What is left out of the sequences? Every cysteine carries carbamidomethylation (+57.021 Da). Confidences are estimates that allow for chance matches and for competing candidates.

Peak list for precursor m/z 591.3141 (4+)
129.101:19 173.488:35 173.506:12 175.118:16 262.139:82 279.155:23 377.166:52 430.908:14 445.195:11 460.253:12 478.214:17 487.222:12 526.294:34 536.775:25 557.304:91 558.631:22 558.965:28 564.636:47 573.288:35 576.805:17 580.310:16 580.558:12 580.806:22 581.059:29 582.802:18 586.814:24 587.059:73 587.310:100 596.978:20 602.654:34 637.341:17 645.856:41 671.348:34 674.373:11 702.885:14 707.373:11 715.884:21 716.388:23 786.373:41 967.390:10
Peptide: RRPGRPGPLSTDGTKDNPSTPR (90%)
PTMs: none | Formula: C97H164N36O33 | Monoisotopic mass: 2361.2262 Da | Explained intensity: 58% | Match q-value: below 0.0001 | Source protein: Neutrophil cytosol factor 1 (Ncf1, Q09014) | Organism: Mus musculus | Order not shown by the fragments: R1-D12, T14-K15, S19-P21
Peak labels: [(175.118, "y1"), (279.155, "y5++"), (430.908, "b12+++"), (460.253, "y4"), (526.294, "b15+++"), (536.775, "y10++"), (557.304, "y5"), (564.636, "b16+++"), (586.814, "precursor-H2O++++"), (587.059, "precursor-NH3++++"), (587.310, "precursor-NH3++++ 13C"), (602.654, "b17+++"), (637.341, "b12-NH3++"), (645.856, "b12++"), (671.348, "y6"), (674.373, "b13++"), (715.884, "b14-H2O++"), (716.388, "b14-NH3++"), (786.373, "y7")]

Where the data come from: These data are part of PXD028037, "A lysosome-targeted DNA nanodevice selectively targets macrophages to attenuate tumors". The sample was obtained from Mus musculus. The protease used was trypsin. Instrument used: Orbitrap Fusion Lumos. Fragmentation used: HCD.